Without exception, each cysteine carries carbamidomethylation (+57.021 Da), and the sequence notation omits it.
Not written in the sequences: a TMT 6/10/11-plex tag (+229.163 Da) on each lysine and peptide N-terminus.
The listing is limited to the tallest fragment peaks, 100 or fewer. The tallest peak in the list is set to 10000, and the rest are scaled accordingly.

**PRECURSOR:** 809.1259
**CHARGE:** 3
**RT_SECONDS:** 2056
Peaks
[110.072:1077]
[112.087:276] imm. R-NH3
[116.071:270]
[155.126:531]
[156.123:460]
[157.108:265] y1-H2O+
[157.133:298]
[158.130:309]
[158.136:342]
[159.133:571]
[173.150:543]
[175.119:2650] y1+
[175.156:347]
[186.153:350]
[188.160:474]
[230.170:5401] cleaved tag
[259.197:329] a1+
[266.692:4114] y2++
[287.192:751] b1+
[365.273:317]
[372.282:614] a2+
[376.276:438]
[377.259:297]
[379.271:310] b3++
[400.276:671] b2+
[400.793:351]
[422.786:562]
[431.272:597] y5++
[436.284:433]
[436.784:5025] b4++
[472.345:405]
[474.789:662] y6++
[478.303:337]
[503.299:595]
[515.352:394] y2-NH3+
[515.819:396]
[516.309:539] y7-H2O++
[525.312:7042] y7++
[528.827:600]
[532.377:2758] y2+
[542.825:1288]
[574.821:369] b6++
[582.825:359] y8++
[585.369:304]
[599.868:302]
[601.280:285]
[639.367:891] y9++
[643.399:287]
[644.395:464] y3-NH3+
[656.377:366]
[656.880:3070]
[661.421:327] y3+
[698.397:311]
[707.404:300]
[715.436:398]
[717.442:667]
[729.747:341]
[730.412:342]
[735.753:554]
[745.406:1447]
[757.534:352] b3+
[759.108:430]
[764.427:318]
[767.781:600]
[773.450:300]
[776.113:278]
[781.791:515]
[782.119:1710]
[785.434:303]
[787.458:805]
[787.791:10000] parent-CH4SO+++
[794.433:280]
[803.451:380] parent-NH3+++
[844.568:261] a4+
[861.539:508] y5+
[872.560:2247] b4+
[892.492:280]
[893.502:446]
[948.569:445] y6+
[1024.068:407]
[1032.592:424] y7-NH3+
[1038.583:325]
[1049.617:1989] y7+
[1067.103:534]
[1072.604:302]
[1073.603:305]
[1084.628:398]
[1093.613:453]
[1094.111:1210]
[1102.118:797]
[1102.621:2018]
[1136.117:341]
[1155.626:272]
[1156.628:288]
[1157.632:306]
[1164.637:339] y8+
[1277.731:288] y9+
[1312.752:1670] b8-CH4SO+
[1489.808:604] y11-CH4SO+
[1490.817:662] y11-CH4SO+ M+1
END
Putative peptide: GLKDM(+15.99)ELDTSSIEKR (0.99)
Modifications: oxidation on M5; Molecular formula: C95[13C]12H184N23[15N]3O34S; Theoretical neutral mass: 2424.3503 Da; Intensity explained: 61%; Cleavages seen: 12 of 14; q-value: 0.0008; Precursor neutral mass: 2424.356 Da; Stretches of unproven order: M5-E6, S11-I12

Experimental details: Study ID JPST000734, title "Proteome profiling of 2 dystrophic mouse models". The sample under study is from Mus musculus. Sample details: strain: C57BL/6 background; material: tibialis anterior muscle; health: mixed: healthy and Duchenne muscular dystrophy models; time: 16 weeks of age; multiplexed genotypes: wild type, mdx, mdx52 (3 mice each); fraction: IEF fraction 69. enzyme=trypsin. Fragmentation by HCD; spectra measured on Q Exactive.